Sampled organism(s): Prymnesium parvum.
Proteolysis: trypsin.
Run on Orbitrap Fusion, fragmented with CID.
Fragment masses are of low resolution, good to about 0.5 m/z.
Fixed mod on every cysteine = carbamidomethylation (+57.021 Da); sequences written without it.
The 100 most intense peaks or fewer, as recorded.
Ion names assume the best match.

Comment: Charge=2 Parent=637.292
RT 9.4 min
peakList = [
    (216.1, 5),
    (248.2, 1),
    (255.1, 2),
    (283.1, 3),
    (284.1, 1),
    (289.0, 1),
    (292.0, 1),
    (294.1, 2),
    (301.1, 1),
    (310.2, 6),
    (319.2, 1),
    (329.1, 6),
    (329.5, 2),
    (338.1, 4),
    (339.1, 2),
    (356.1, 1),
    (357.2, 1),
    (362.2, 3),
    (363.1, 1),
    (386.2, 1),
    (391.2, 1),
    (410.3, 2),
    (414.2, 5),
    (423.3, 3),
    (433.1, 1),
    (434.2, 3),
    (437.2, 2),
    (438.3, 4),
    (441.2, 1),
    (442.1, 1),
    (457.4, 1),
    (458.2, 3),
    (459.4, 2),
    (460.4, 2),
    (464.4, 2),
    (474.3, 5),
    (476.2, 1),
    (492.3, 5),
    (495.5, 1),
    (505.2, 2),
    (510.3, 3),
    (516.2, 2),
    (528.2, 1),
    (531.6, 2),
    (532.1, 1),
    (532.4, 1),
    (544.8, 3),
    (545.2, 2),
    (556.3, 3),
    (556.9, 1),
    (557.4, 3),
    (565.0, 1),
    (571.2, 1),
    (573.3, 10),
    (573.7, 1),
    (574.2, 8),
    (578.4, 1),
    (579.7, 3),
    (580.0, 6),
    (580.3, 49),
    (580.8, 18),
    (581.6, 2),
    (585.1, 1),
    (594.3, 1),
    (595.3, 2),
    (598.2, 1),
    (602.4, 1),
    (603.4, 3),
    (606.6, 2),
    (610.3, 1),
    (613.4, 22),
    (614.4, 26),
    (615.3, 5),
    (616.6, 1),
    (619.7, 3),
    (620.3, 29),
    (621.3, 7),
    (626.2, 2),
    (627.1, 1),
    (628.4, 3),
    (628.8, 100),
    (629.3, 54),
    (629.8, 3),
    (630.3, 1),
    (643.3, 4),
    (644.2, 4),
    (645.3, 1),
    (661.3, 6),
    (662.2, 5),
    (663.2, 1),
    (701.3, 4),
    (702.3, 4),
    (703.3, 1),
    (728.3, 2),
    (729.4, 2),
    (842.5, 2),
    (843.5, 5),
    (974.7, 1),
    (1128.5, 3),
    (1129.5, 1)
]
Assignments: 216.1 a(3); 283.1 b(4)-H2O; 362.2 y(3); 414.2 b(5)-H2O; 556.3 y(5); 573.3 y(12)²⁺; 595.3 y(6)-H2O; 613.4 y(6); 628.4 prec-H2O²⁺; 643.3 b(7)-H2O; 661.3 b(7); 701.3 b(8)-NH3; 842.5 y(8)
Possible peptides:
- EGGGMNDGPPSKK (99%)
Mods: none
Molecular formula: C51H84N16O20S
Monoisotopic mass: 1272.5769 Da
Share of listed intensity explained: 13%
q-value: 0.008
Residues whose order the peaks leave open: G2-M5, N6-D7, S11-K13